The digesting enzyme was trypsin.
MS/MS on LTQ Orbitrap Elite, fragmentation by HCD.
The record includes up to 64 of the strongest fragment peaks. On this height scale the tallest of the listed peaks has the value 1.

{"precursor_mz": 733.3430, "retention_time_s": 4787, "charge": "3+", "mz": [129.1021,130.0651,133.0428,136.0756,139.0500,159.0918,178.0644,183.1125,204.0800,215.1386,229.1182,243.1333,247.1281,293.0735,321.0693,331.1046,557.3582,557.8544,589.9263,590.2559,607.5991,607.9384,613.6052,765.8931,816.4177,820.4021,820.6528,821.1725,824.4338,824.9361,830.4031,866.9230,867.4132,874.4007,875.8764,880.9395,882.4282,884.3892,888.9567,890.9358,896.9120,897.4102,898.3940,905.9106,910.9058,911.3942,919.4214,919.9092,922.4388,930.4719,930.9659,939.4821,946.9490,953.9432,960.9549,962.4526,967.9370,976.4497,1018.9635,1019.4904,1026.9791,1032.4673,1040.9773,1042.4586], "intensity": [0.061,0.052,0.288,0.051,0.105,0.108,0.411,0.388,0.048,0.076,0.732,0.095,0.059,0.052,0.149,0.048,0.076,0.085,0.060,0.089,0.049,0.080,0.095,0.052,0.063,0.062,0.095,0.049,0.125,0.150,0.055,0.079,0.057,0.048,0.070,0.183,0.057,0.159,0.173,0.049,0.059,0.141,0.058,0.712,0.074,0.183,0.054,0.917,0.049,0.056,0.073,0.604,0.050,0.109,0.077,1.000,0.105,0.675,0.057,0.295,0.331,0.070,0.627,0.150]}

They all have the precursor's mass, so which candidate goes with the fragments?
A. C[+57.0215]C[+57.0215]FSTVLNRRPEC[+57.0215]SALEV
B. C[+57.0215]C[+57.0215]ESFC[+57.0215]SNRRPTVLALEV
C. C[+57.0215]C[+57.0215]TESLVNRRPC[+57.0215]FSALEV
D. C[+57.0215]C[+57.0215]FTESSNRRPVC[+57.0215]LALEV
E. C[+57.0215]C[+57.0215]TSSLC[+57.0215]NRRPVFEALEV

Answer: C
Matched b and y fragment ions: 8 for A, 8 for B, 11 for C, 8 for D and 9 for E.

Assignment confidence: confident
Annotated peaks: 247.1281: y2; 922.4388: y8; 824.4338: y14^2; 888.9567: y15^2; 939.4821: y16^2; 1019.4904: y17^2; 321.0693: b2; 884.3892: b14^2; 919.9092: b15^2; 976.4497: b16^2; 1040.9773: b17^2; 229.1182: y2-H2O; 930.4719: y16-H2O^2; 930.9659: y16-NH3^2; 875.8764: b14-NH3^2; 910.9058: b15-H2O^2; 911.3942: b15-NH3^2; 967.9370: b16-NH3^2; 1032.4673: b17-NH3^2; 133.0428: a1; 293.0735: a2; 215.1386: int(LE-CO); 243.1333: int(LE); 824.9361: y14^2+i